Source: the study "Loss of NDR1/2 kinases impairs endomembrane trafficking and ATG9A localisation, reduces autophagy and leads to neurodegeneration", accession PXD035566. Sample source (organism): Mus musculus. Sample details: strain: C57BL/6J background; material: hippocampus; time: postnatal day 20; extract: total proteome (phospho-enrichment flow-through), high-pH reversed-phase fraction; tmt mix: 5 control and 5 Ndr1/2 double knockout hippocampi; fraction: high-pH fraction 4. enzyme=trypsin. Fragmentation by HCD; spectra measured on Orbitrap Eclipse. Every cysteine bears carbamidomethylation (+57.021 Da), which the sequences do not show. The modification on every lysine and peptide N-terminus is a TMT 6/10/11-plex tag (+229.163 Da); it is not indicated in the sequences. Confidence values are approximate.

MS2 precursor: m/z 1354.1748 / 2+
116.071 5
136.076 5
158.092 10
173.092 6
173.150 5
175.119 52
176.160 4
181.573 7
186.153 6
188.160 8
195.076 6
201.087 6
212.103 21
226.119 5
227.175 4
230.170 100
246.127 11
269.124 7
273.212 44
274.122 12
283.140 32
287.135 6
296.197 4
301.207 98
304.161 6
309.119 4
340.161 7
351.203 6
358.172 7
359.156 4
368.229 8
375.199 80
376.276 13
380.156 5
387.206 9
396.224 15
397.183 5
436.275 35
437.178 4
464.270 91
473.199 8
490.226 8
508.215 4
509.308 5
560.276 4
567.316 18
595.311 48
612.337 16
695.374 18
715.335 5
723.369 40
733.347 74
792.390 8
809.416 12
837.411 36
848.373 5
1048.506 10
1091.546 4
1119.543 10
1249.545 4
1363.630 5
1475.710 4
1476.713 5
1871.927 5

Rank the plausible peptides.
AYMQNPNAIILCIQDGSVDAER (confidence 99%)

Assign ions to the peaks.
136.076 immonium Y; 158.092 y1-NH3; 173.092 int(AE-CO); 175.119 y1; 201.087 int(AE); 212.103 int(NP); 227.175 int(II); 230.170 cleaved tag; 246.127 int(LC-CO); 273.212 a1; 274.122 int(LC); 283.140 int(PNA); 287.135 y2-NH3; 301.207 b1; 304.161 y2; 340.161 int(QNP); 358.172 y3-NH3; 359.156 int(DGSV); 375.199 y3; 387.206 int(ILC); 396.224 int(PNAI); 397.183 int(NPNA); 436.275 a2; 464.270 b2; 473.199 y4-NH3; 490.226 y4; 509.308 int(PNAII); 567.316 a3; 595.311 b3; 695.374 a4; 715.335 y7-H2O; 723.369 b4; 733.347 y7; 809.416 a5; 837.411 b5; 848.373 y8; 1048.506 b7; 1091.546 a8; 1119.543 b8; 1249.545 y11; 1475.710 y13; 1476.713 y13 13C